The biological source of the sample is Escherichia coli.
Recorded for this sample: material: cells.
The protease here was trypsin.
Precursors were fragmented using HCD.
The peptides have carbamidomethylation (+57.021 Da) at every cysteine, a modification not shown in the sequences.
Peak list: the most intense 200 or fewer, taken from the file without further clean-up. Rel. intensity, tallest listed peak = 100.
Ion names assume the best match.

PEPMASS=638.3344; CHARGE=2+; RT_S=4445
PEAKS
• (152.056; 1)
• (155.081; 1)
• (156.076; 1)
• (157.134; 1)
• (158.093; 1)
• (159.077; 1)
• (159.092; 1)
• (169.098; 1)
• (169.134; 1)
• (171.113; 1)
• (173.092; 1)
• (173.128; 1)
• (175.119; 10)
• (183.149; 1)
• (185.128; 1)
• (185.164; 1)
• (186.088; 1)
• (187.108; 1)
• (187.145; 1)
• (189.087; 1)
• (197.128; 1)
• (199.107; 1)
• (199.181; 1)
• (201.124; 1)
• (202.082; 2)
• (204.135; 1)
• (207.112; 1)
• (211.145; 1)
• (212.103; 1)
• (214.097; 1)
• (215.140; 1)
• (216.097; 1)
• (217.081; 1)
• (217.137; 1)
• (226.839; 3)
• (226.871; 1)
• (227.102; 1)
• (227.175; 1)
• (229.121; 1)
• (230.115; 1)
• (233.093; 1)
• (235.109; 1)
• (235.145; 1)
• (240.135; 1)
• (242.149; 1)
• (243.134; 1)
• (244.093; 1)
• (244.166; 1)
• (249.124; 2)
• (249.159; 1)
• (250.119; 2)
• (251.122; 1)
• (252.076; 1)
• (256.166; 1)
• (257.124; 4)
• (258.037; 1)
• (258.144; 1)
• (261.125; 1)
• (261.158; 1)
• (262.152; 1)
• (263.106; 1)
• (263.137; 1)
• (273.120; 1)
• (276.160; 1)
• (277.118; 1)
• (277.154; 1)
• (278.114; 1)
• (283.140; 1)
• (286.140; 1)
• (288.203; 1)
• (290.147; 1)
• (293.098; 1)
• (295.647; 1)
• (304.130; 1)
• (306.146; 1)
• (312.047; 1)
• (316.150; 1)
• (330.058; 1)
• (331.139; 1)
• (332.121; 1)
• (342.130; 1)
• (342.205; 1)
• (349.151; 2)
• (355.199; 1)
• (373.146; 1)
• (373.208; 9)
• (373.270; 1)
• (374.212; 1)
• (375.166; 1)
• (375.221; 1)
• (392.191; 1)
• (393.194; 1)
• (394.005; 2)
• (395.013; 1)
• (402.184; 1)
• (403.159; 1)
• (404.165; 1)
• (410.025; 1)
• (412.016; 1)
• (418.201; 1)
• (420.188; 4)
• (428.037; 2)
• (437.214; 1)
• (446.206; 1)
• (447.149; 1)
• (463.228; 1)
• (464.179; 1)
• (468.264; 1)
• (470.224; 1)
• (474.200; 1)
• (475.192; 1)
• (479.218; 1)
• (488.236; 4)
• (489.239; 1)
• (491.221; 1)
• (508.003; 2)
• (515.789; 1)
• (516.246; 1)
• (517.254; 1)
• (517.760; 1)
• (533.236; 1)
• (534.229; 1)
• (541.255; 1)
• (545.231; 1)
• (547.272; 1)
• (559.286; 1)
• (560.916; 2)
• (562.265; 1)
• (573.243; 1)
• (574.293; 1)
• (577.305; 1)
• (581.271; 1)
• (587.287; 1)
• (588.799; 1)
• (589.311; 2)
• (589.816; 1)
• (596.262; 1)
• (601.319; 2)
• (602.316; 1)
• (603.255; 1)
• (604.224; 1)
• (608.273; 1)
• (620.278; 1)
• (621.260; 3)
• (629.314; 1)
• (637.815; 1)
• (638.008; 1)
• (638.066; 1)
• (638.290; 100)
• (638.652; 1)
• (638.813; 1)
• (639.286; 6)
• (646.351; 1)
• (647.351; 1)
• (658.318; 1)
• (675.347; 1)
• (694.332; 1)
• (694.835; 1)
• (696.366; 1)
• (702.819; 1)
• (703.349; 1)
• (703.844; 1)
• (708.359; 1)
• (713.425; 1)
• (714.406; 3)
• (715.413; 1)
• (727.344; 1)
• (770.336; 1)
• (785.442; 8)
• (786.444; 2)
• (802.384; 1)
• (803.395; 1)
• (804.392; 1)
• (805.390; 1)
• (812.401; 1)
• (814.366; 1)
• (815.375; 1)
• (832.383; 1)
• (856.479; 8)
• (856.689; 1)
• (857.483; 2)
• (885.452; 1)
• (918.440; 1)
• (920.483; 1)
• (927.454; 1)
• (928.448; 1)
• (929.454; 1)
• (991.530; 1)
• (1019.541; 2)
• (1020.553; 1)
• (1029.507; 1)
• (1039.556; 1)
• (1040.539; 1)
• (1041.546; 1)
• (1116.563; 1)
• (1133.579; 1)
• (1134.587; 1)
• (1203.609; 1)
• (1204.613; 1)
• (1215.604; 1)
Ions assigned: 373.208: y3; 488.236: y4; 601.319: y5; 714.406: y6; 785.442: y7; 856.479: y8; 1019.541: y9; 1133.579: y10; 1204.613: y11; 257.124: b3; 420.188: b4; 491.221: b5; 562.265: b6; 675.347: b7; 258.144: y2-H2O; 355.199: y3-H2O; 470.224: y4-H2O; 1116.563: y10-NH3; 403.159: b4-NH3; 474.200: b5-NH3; 545.231: b6-NH3; 658.318: b7-NH3; 885.452: b9-H2O; 392.191: a4; 463.228: a5; 647.351: a7; 157.134: internal AL-CO; 158.093: internal AN-CO; 185.128: internal AL; 186.088: internal AN; 199.107: internal PE-CO; 199.181: internal LI-CO; 207.112: internal YA-CO; 227.102: internal PE; 227.175: internal LI; 235.109: internal YA; 250.119: internal NY-CO; 256.166: internal AAL; 278.114: internal NY; 306.146: internal YAA; 342.130: internal DPE; 342.205: internal LID; 349.151: internal ANY; 251.122: internal NY-CO iso1; 374.212: y3 iso1; 393.194: a4 iso1; 404.165: b4-NH3 iso1; 489.239: y4 iso1; 715.413: y6 iso1; 786.444: y7 iso1; 857.483: y8 iso1; 1020.553: y9 iso1; 1134.587: y10 iso1
Best candidate: AANYAALIDPEK
Reliability: very high
Mods: none
Chemical formula: C57H90N14O19
Precursor mass error: +2.8 ppm
Matched intensity: 28%
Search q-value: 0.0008
Observed mass: 1274.654 Da
Peptide ends: one end was not made by the enzyme
Stretches of unproven order: P10-K12